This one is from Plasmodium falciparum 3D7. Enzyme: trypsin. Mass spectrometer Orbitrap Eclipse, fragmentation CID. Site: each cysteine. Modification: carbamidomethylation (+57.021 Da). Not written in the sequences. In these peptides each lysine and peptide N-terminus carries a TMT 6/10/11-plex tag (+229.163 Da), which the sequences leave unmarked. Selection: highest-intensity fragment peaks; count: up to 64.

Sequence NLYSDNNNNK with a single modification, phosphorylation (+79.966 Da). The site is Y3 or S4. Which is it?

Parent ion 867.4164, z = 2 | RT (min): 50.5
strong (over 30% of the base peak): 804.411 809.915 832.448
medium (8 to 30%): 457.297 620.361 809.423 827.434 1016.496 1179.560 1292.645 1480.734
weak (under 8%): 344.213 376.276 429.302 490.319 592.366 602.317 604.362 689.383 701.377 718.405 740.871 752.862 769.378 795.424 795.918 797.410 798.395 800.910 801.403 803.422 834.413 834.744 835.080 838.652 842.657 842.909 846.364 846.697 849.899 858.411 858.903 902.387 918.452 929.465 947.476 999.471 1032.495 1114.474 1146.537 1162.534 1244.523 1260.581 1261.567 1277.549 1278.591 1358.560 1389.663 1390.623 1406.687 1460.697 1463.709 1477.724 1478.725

The answer is S4, corresponding to NLYS[Phospho]DNNNNK. Evidence: b3 at 620.361 and y7 at 1114.474. Fits S4. Does not fit Y3.

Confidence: very strong, 99%
Identified fragments: [(344.213, "b1"), (376.276, "y1"), (429.302, "a2"), (457.297, "b2"), (490.319, "y2"), (592.366, "a3"), (604.362, "y3"), (620.361, "b3"), (689.383, "b4-H3PO4"), (701.377, "y4-NH3"), (718.405, "y4"), (804.411, "b5-H3PO4"), (832.448, "y5"), (858.411, "precursor-H2O²⁺"), (858.903, "precursor-NH3²⁺"), (902.387, "b5"), (918.452, "b6-H3PO4"), (929.465, "y6-H2O"), (947.476, "y6"), (1016.496, "y7-H3PO4"), (1032.495, "b7-H3PO4"), (1114.474, "y7"), (1146.537, "b8-H3PO4"), (1179.560, "y8-H3PO4"), (1244.523, "b8"), (1260.581, "b9-H3PO4"), (1292.645, "y9-H3PO4"), (1358.560, "b9"), (1390.623, "y9")]